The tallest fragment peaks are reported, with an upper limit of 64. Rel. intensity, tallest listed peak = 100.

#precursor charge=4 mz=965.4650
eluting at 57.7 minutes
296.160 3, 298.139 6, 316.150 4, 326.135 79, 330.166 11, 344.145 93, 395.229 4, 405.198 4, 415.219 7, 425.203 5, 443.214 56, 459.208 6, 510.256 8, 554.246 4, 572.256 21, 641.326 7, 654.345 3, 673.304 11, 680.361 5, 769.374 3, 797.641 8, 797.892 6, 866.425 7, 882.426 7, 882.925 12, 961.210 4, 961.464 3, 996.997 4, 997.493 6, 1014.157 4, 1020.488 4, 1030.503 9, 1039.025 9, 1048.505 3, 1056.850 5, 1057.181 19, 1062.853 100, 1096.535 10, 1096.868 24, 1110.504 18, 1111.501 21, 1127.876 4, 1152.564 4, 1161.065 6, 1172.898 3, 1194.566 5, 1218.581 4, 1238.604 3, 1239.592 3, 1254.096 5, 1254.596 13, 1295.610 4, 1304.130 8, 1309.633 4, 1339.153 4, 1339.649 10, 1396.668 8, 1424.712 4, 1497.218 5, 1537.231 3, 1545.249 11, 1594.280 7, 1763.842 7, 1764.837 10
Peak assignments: 405.198 (y(3) +EEK); 641.326 (y(5) +HV); 1110.504 (y(9)); 1238.604 (y(10) +K); 1309.633 (y(11) +A); 769.374 (y(13)++ +EV); 1763.842 (y(15) +PE); 882.426 (y(15)++); 996.997 (y(17)++ +TK); 1161.065 (y(20)++ +QAE); 1218.581 (y(21)++ +D); 1254.096 (y(22)++ +A); 1339.153 (y(24)++ +AV); 1396.668 (y(25)++ +D); 1545.249 (y(28)++ +PTV); 1030.503 (y(28)+++); 1062.853 (y(29)+++ +P); 1096.535 (y(30)+++ +T); 344.145 (b(3) +(+42.01)-ATE); 443.214 (b(4) +V); 572.256 (b(5) +E); 673.304 (b(6) +T); 1048.505 (b(20)++); 326.135 (b(3)-H2O); 425.203 (b(4)-H2O); 554.246 (b(5)-H2O); 316.150 (a(3)); 415.219 (a(4)); 961.210 (p-NH3++++); 296.160 (internal TPP); 330.166 (internal TEV); 395.229 (internal PPTV); 459.208 (internal TEVE); 510.256 (internal PPTVD); 654.345 (internal PEEVAK); 882.925 (y(15)++ isotope); 961.464 (p-NH3++++ isotope); 997.493 (y(17)++ isotope); 1096.868 (y(30)+++ isotope); 1111.501 (y(9) isotope); 1254.596 (y(22)++ isotope); 1339.649 (y(24)++ isotope); 1764.837 (y(15) isotope)
First choice: (+42.01)-ATEVETPPTVDAVADQAETKPEEVAKPEENHVEEK (prob. 0.99)
Molecular formula: C164H260N42O65; Monoisotopic mass: 3857.8331 Da; Bond coverage: 18 of 34; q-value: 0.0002; From protein: Failed axon connections protein (PLOB_00025530, A0ABN8NQE3); Location: 2-36; Taxon: Porites lobata; Precursor neutral mass: 3857.831 Da

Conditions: Origin (species): Porites lobata. Sample conditions: material: coral fragment; extract: host S9 post-mitochondrial protein fraction, tryptic digest. The digestion used trypsin. Instrument used: Q Exactive. Fragmentation used: HCD.